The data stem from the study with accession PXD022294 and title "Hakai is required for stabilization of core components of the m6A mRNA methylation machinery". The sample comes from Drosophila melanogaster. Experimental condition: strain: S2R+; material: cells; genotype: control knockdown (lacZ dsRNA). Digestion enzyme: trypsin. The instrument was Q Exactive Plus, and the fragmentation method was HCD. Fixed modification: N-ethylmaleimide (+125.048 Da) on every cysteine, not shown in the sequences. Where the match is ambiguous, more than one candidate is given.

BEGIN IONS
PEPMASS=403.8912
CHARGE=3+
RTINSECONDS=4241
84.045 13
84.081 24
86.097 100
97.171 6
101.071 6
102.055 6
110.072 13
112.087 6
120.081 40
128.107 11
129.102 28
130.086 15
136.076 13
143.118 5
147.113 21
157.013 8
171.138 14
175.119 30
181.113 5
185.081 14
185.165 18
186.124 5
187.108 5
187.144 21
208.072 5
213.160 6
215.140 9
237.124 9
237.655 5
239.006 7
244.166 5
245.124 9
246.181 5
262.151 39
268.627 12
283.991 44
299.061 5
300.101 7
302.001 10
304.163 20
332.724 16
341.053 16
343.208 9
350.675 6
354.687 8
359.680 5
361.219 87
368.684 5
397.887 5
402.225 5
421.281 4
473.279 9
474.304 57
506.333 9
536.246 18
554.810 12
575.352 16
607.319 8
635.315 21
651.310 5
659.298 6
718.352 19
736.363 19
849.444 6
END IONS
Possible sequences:
1. TYRDVTLVSR: 99%
Molecular formula: C52H88N16O17; Calculated mass: 1208.6513 Da; Share of listed intensity explained: 59%; Cleavages seen: 8 of 9; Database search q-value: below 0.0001; Order not fixed by the main ion series: R3-D4
Assignments:
m/z 175.119: y1
m/z 262.151: y2
m/z 361.219: y3
m/z 181.113: y3++
m/z 474.304: y4
m/z 237.655: y4++
m/z 575.352: y5
m/z 473.279: y8++
m/z 554.810: y9++
m/z 536.246: b4
m/z 268.627: b4++
m/z 635.315: b5
m/z 736.363: b6
m/z 368.684: b6++
m/z 849.444: b7
m/z 245.124: y2-NH3
m/z 343.208: y3-H2O
m/z 718.352: b6-H2O
m/z 359.680: b6-H2O++
m/z 237.124: a2
m/z 607.319: a5
m/z 397.887: precursor-H2O+++
m/z 185.165: internal LV-CO
m/z 187.108: internal VS
m/z 187.144: internal TL-CO
m/z 213.160: internal LV
m/z 215.140: internal TL
m/z 86.097: L/I immonium
m/z 112.087: R-NH3 immonium
m/z 136.076: Y immonium